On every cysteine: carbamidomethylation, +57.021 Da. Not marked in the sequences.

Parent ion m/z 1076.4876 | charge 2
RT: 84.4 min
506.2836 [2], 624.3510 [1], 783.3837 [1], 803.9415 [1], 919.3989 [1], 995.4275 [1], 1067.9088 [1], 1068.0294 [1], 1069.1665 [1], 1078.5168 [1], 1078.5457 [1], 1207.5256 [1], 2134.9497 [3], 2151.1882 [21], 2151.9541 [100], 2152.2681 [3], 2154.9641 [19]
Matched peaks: 783.3837 b6, 919.3989 y8, 2151.9541 precursor
Assignment: FPFLFMGTEYNSCTPQGR
Est. probability: 60%
Also possible: none in contention
Precursor neutral mass: 2150.961 Da

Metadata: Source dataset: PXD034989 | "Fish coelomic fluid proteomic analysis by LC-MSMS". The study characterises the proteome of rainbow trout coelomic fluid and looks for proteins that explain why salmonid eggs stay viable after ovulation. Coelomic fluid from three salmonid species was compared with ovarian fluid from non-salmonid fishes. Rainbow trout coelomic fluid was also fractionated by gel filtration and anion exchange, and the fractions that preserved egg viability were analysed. The digestion used trypsin. These spectra were measured on timsTOF Pro.